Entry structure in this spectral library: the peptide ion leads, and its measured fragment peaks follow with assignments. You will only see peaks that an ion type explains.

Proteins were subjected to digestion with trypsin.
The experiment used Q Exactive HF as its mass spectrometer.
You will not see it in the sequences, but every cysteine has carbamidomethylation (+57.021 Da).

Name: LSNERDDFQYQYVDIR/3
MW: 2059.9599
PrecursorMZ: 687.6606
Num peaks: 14
120.080 31 imm. F
136.075 55 imm. Y
173.128 10 a2
175.118 14 y1
201.122 10 b2
288.202 100 y2
292.128 14 QY internal
403.228 14 y3
665.357 35 y5
793.416 38 y6
830.360 32 b7
956.478 30 y7
977.426 13 b8
1105.488 28 b9
Probability: 0.99

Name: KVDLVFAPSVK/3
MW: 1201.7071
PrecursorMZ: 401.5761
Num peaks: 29
120.081 100 imm. F
129.102 19 y1-H2O
130.086 5 y1-NH3
147.112 20 y1
167.081 16 PS-H2O internal
185.092 13 PS internal
191.118 13 FA-CO internal
200.175 6 a2
215.636 21 y4++
219.112 4 FA internal
228.171 4 b2
246.181 14 y2
266.149 22 PSV-H2O internal
284.160 6 PSV internal
315.203 5 a3
325.186 5 b3-H2O
328.185 10 VDL internal
333.212 16 y3
343.198 11 b3
412.254 5 y4-H2O
428.286 25 a4
430.265 78 y4
456.280 36 b4
501.301 26 y5
527.354 17 a5
555.349 36 b5
648.370 32 y6
674.420 4 a6
702.418 6 b6
Probability: 0.99

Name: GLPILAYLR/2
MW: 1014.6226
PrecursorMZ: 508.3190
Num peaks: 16
136.076 3 imm. Y
143.118 26 a2
158.092 2 y1-NH3
171.112 4 b2
175.119 15 y1
183.149 77 LP-CO internal
211.144 32 LP internal
271.176 3 y2-NH3
288.203 4 y2
324.228 4 LPI internal
423.265 21 y7++
451.267 9 y3
522.303 36 y4
635.386 100 y5
748.470 32 y6
845.524 27 y7
Probability: 0.99

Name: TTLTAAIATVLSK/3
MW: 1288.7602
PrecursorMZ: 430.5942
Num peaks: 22
129.102 20 y1-H2O
130.086 34 y1-NH3
145.097 22 TA-CO internal
147.113 26 y1
173.092 30 TA internal
173.128 21 TV-CO internal
175.107 30 a2
185.092 16 b2-H2O
201.123 28 TV internal
203.102 24 b2
215.139 24 y4-NH3++
216.134 18 y2-H2O
234.144 83 y2
244.129 14 TAA internal
298.176 27 b3-H2O
347.228 82 y3
446.297 36 y4
541.296 33 b6-H2O
547.344 69 y5
559.305 14 b6
600.371 30 y6-H2O
618.381 100 y6
Probability: 0.99

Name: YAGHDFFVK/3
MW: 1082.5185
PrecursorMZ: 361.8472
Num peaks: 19
110.071 11 imm. H
120.081 28 imm. F
129.102 21 y1-H2O
130.086 21 y1-NH3
136.076 100 imm. Y
147.113 26 y1
167.092 2 GH-CO internal
195.087 3 GH internal
207.113 6 a2
235.107 3 b2
246.181 8 y2
253.093 3 HD internal
266.125 3 AGH internal
381.150 3 AGHD internal
396.704 14 y6++
410.169 3 DFF internal
425.216 11 y7++
460.734 9 y8++
655.342 7 y5
Probability: 0.99

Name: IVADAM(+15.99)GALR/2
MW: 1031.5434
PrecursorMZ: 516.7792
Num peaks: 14
158.092 11 y1-NH3
175.119 47 y1
185.165 100 a2
213.159 43 b2
416.260 14 y4
546.266 22 y5-NH3
570.336 21 y6-CH4SO
634.334 16 y6
685.361 15 y7-CH4SO
749.361 22 y7
756.398 83 y8-CH4SO
820.396 70 y8
855.465 11 y9-CH4SO
919.463 10 y9
Probability: 0.99